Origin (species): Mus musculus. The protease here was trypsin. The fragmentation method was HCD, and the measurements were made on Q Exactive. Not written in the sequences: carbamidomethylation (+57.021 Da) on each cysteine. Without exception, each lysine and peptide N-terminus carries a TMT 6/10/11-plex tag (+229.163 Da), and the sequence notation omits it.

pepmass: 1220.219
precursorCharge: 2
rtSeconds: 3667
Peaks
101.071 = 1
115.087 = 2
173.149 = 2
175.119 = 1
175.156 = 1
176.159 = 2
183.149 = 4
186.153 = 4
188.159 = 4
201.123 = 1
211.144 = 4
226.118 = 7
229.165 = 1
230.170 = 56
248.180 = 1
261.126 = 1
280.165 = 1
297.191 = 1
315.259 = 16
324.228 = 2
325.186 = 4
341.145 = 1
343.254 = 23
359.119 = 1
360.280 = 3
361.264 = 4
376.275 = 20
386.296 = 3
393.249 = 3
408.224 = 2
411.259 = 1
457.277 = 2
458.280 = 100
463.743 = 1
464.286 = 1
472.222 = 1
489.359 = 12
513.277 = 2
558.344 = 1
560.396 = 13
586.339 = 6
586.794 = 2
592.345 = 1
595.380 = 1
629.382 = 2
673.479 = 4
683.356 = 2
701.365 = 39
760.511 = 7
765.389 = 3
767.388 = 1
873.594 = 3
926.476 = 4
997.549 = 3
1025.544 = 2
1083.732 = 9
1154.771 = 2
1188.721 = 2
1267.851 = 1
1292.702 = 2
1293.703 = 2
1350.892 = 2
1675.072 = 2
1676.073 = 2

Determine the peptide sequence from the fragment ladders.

In neutral form, the 2+ precursor at m/z 1220.219 has a mass of 2438.423 Da.

y ladder (C-terminus first), start = water + proton (19.018):
y1 376.275: +357.257 = K(+229.16)
y2 489.359: +113.084 = L/I
y3 560.396: +71.037 = A
y4 673.479: +113.083 = L/I
y5 760.511: +87.032 = S
y6 873.594: +113.083 = L/I
y8 1083.732: +210.138 = maybe L/I + P; order not shown
y9 1154.771: +71.039 = A
y10 1267.851: +113.080 = L/I
From: last y ion; to: whole peptide (MH+); difference: 1171.58 = unidentified residues

Starting from a proton (1.007), the b series reads from the N-terminus:
b1 343.254: +342.247 = L/I with the terminal +229.16
b2 458.280: +115.026 = maybe D
b3 586.339: +128.059 = Q
b4 701.365: +115.026 = D
b6 926.476: +225.111 = maybe P + Q; order not shown
b7 1025.544: +99.068 = V

The complement of y 1267.851 lies 147.04 from b 1025.544: M(+15.99)

Partial sequence: L[115.026 Da]QD[225.111 Da]VM(ox)LA[210.138 Da]LSLALK. I and L are not distinguished.

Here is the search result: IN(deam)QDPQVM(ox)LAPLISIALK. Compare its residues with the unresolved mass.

115.026: N(deam), 115.027 by calculation
225.111: PQ, 225.111 by calculation
210.138: PL, 210.137 by calculation
Peptide mass: 2438.422 Da (calculated).

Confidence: very strong
Peak labels: 376.275 = y1, 489.359 = y2, 560.396 = y3, 673.479 = y4, 760.511 = y5, 873.594 = y6, 1083.732 = y8, 1154.771 = y9, 1267.851 = y10, 343.254 = b1, 458.280 = b2, 586.339 = b3, 701.365 = b4, 926.476 = b6, 1025.544 = b7, 1350.892 = y11-CH4SO, 1675.072 = y14-CH4SO, 683.356 = b4-H2O, 1292.702 = b10-CH4SO, 315.259 = a1, 558.344 = a3, 997.549 = a7, 183.149 = int. PL-CO, 201.123 = int. IS, 211.144 = int. PL, 226.118 = int. PQ, 261.126 = int. M(ox)L, 324.228 = int. PLI, 325.186 = int. PQV, 341.145 = int. QDP, 359.119 = int. N(deam)QD, 411.259 = int. PLIS, 472.222 = int. PQVM(ox), 595.380 = int. PLISIA, 101.071 = imm. Q, 230.170 = cleaved tag, 1293.703 = b10-CH4SO iso1, 1676.073 = y14-CH4SO iso1